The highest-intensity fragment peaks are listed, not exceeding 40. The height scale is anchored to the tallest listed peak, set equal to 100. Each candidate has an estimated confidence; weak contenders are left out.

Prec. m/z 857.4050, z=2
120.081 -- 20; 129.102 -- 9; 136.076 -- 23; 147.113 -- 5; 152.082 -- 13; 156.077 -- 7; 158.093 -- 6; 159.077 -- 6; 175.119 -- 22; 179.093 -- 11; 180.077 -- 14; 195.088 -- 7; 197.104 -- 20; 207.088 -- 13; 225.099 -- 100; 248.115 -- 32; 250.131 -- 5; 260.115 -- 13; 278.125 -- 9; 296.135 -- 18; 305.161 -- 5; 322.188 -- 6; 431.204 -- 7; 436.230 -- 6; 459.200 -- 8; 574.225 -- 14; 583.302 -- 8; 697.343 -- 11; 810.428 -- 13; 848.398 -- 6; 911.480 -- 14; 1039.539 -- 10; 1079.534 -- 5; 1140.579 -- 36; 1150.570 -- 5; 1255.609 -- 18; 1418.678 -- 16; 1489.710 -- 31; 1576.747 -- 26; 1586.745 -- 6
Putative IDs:
* HSAYDTQTLNFNFR: secure
Formula: C76H108N22O24
Error: +2.8 ppm
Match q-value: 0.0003
Protein's organism: Nitrospira moscoviensis
Precursor neutral mass: 1712.795 Da
Annotation:
120.081 -- 20 = imm(F); 129.102 -- 9 = n/a; 136.076 -- 23 = imm(Y); 147.113 -- 5 = n/a; 152.082 -- 13 = n/a; 156.077 -- 7 = n/a; 158.093 -- 6 = y1-NH3; 159.077 -- 6 = internal-SA; 175.119 -- 22 = y1; 179.093 -- 11 = n/a; 180.077 -- 14 = n/a; 195.088 -- 7 = n/a; 197.104 -- 20 = a2; 207.088 -- 13 = b2-H2O; 225.099 -- 100 = b2; 248.115 -- 32 = n/a; 250.131 -- 5 = n/a; 260.115 -- 13 = n/a; 278.125 -- 9 = b3-H2O; 296.135 -- 18 = b3; 305.161 -- 5 = y2-NH3; 322.188 -- 6 = y2; 431.204 -- 7 = a4; 436.230 -- 6 = y3; 459.200 -- 8 = b4; 574.225 -- 14 = b5; 583.302 -- 8 = y4; 697.343 -- 11 = y5; 810.428 -- 13 = y6; 848.398 -- 6 = p-H2O^2; 911.480 -- 14 = y7; 1039.539 -- 10 = y8; 1079.534 -- 5 = n/a; 1140.579 -- 36 = y9; 1150.570 -- 5 = n/a; 1255.609 -- 18 = y10; 1418.678 -- 16 = y11; 1489.710 -- 31 = y12; 1576.747 -- 26 = y13; 1586.745 -- 6 = n/a

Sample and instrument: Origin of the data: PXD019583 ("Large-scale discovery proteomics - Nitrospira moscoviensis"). Sample source (organism): Nitrospira moscoviensis. The protease used was trypsin. The measurements were made on Q Exactive.